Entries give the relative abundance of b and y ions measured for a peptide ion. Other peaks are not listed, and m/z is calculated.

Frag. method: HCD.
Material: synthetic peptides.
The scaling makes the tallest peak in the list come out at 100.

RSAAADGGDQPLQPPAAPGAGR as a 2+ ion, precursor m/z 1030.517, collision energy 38
1603.782|8 y17
1488.755|29 y16
1267.603|21 b13
1259.686|38 y13
1139.544|8 b12
1131.627|15 y12
1034.574|4 y11
929.407|13 b10
921.490|4 y10
801.349|73 b9
793.432|46 y9
696.379|7 y8
686.322|5 b8
572.279|100 b6
528.289|9 y6
457.252|33 y5
386.215|3 b4
244.140|3 b2
232.140|3 y2
175.119|13 y1

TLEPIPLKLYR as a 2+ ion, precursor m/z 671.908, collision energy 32
1128.678|30 y9
999.635|79 y8
789.498|79 y6
500.321|21 y8++
451.266|13 y3
395.253|43 y6++
344.182|15 b3
215.139|100 b2
175.119|48 y1

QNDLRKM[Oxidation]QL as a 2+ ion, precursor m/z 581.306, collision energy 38
1033.546|65 y8
919.503|62 y7
755.416|100 b6
627.321|56 b5
451.729|58 b7++
260.160|44 y2
243.109|41 b2

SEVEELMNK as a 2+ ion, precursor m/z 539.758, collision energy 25
991.477|2 y8
932.403|1 b8
862.434|100 y7
818.360|2 b7
763.365|66 y6
687.320|5 b6
634.323|27 y5
574.235|4 b5
505.280|11 y4
496.242|1 y8++
445.193|6 b4
431.721|23 y7++
392.196|14 y3
316.150|17 b3
261.156|12 y2
217.082|91 b2
147.113|6 y1

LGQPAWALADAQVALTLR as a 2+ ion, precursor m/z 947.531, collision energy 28
1595.890|20 y15
1505.811|1 b15
1498.838|7 y14
1427.801|30 y13
1392.727|2 b14
1321.690|3 b13
1241.721|89 y12
1222.621|2 b12
1170.684|72 y11
1094.563|5 b11
1057.600|85 y10
1023.526|7 b10
986.563|52 y9
908.499|8 b9
890.989|1 y17++
871.536|30 y8
862.478|8 y16++
837.462|17 b8
800.499|17 y7
798.449|100 y15++
749.922|1 y14++
724.378|28 b7
714.404|6 y13++
672.440|14 y6
653.341|36 b6
585.846|1 y11++
573.372|23 y5
502.335|15 y4
467.261|22 b5
396.224|4 b4
389.251|20 y3
299.171|26 b3
288.203|6 y2
175.119|6 y1
171.113|5 b2

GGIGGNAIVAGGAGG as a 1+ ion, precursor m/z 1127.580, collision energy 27
1052.548|16 b14
1013.537|5 y13
995.527|63 b13
924.490|27 b12
900.453|12 y12
867.468|28 b11
843.432|4 y11
810.447|81 b10
786.410|3 y10
739.410|100 b9
672.367|11 y9
640.341|67 b8
601.330|31 y8
527.257|55 b7
488.246|58 y7
456.220|10 b6
389.178|20 y6
342.177|7 b5
318.141|13 y5
285.156|7 b4
261.119|1 y4
228.134|3 b3
204.098|2 y3

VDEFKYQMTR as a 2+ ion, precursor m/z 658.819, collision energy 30
1102.535|7 y8
1041.471|14 b8
973.492|30 y7
826.424|45 y6
698.329|100 y5
609.285|56 y9++
551.771|32 y8++
535.266|34 y4
491.214|6 b4
487.250|21 y7++
413.716|18 y6++
407.207|7 y3
344.145|45 b3
276.167|20 y2
215.103|36 b2
175.119|18 y1

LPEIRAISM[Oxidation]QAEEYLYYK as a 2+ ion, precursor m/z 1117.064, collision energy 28
1760.889|49 b15
1647.805|23 b14
1484.741|38 b13
1355.699|24 b12
1060.522|20 y17++
947.474|56 y15++
880.948|50 b15++
878.429|33 y6
824.406|95 b14++
793.493|27 b7
749.387|29 y5
742.874|85 b13++
680.409|18 b6
678.353|18 b12++
586.324|50 y4
473.239|94 y3
310.176|100 y2
147.113|10 y1

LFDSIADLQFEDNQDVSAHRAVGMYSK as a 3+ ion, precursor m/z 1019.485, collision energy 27
1777.829|5 y16
1662.802|7 y15
1548.759|7 y14
1398.648|24 y25++
1341.135|22 y24++
1305.673|20 y12
1297.619|15 y23++
1241.077|100 y22++
1205.558|48 y21++
1148.045|38 y20++
1119.573|6 y10
1091.503|33 y19++
1048.536|13 y9
1027.473|63 y18++
1003.509|8 b9
953.939|20 y17++
911.477|9 y8
889.418|24 y16++
875.451|5 b8
831.904|19 y15++
774.883|5 y14++
762.367|17 b7
755.376|13 y7
684.339|12 y6
653.340|10 y12++
647.340|8 b6
603.806|7 y11++
585.270|28 y5
576.303|13 b5
560.290|6 y10++
463.219|56 b4
397.208|18 y3
376.187|51 b3
261.160|53 b2
234.145|17 y2
147.113|15 y1

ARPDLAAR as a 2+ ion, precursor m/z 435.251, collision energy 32
695.383|21 b7
642.357|100 y6
624.346|29 b6
553.309|12 b5
545.304|10 y5
440.225|39 b4
430.277|53 y4
321.682|31 y6++
317.193|4 y3
228.146|27 b2
175.119|43 y1

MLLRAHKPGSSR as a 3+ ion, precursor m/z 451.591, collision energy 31
850.508|13 b7
839.448|1 y8
722.413|20 b6
631.352|2 y6
611.362|16 y11++
585.354|3 b5
554.820|17 y10++
546.311|2 b10++
514.317|3 b4
503.257|100 y5
498.278|3 y9++
474.284|2 b8++
425.758|46 b7++
420.228|1 y8++
406.204|16 y4
361.710|2 b6++
358.216|1 b3
349.183|3 y3
316.180|6 y6++
262.151|1 y2
252.132|36 y5++
245.132|4 b2
175.119|7 y1